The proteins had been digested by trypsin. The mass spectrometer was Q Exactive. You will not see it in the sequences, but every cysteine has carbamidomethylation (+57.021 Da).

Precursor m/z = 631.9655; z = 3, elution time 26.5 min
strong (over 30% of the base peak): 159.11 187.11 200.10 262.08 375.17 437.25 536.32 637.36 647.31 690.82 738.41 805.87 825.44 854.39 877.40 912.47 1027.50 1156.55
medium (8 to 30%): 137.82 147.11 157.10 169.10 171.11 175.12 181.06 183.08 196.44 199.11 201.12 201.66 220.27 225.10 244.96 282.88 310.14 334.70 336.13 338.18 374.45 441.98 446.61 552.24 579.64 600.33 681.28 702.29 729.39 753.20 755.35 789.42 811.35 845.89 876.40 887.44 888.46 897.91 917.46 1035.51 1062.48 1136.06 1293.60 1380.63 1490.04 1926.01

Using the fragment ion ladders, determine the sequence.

The precursor is at m/z 631.9655, its charge is 3+, and its neutral mass is 1892.875 Da.

y ladder from the C-terminus, baseline water + proton = 19.018:
y1 175.12: +156.10 = R
y2 338.18: +163.06 = Y
y3 437.25: +99.07 = V
y4 536.32: +99.07 = V
y5 637.36: +101.04 = T
y6 738.41: +101.05 = T
y7 825.44: +87.03 = S
y8 912.47: +87.03 = S
y9 1027.50: +115.03 = D
y10 1156.55: +129.05 = E
y11 1293.60: +137.05 = H
y12 1380.63: +87.03 = S
Final y -> MH+: 513.25 = an open gap

From these steps alone: <gap 513.25>SHEDSSTTVVYR.

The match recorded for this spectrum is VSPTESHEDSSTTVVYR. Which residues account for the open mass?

The gap of 513.25 is VSPTE, calculated 513.243.
Calculated mass 1892.875 Da; observed 1892.875 Da.

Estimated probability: 0.99
Peak identities: {"a2": 159.11, "y5": 637.36, "y4": 536.32, "y3": 437.25, "y15^2+": 854.39, "y8": 912.47, "y9": 1027.50, "b2": 187.11, "y11^2+": 647.31, "y14^2+": 805.87, "y6": 738.41, "y10": 1156.55, "y7": 825.44, "y12^2+": 690.82, "int SH": 225.10, "y12": 1380.63, "y2": 338.18, "y11": 1293.60, "y1": 175.12, "b2-H2O": 169.10, "int PT-CO": 171.11, "int PT": 199.11, "int TV": 201.12, "y16^2+": 897.91, "int PTESH": 552.24, "int PTESHE": 681.28}